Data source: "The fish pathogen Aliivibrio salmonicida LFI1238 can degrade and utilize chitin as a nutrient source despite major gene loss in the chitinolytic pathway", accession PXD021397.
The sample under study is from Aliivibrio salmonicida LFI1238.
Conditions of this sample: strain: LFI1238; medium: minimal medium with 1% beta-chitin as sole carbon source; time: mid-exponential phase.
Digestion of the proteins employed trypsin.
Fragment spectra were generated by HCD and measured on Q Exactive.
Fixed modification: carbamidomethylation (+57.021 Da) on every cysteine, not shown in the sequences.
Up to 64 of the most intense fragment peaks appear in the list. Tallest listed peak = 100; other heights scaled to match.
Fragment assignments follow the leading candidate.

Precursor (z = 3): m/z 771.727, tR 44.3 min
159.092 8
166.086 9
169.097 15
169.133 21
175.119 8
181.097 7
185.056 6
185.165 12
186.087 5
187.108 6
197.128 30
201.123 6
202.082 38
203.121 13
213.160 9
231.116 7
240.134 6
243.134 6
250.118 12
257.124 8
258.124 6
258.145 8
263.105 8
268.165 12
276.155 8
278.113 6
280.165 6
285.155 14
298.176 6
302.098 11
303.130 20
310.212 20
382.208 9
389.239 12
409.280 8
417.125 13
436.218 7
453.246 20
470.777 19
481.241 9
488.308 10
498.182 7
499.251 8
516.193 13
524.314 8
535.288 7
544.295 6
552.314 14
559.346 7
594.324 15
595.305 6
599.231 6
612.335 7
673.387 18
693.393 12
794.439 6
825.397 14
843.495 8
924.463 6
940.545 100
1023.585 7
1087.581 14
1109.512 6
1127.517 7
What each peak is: 169.10 (internal PA) | 169.13 (internal PV-CO) | 185.06 (b_2-NH3) | 185.17 (internal VI-CO) | 186.09 (internal NA) | 197.13 (internal PV) | 202.08 (b_2) | 213.16 (internal VI) | 243.13 (internal LE) | 258.15 (y_2-H2O) | 268.17 (internal PAV) | 276.16 (y_2) | 280.17 (internal TPV-H2O) | 285.16 (internal AVN) | 298.18 (internal TPV) | 302.10 (internal DGE) | 303.13 (b_3) | 310.21 (internal PVI) | 382.21 (internal PAVN) | 389.24 (y_3) | 409.28 (internal PVIV) | 417.13 (internal DGED) | 453.25 (internal PAVNA) | 470.78 (y_9(2+)) | 481.24 (b_5-H2O) | 488.31 (y_4) | 499.25 (b_5) | 535.29 (y_10-H2O(2+)) | 544.30 (y_10(2+)) | 552.31 (internal PAVNAV) | 559.35 (y_5) | 594.32 (b_6-H2O) | 595.31 (b_6-NH3) | 612.34 (b_6) | 673.39 (y_6) | 693.39 (b_7-H2O) | 843.50 (y_8) | 940.55 (y_9) | 1023.59 (y_10-CH4SO) | 1087.58 (y_10) | 1109.51 (b_11-H2O) | 1127.52 (b_11)
Likeliest peptide: SNTPVIVDGEDVM(+15.99)PAVNAVLEK
Match confidence: 0.99
Alternative assignments: -
Mods: oxidation on M13; Monoisotopic mass: 2312.1570 Da; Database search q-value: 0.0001; Protein's organism: Aliivibrio salmonicida; Precursor neutral mass: 2312.159 Da; Stretches of unproven order: S1-N2, P4-V5, V7-D11, A15-V16, E21-K22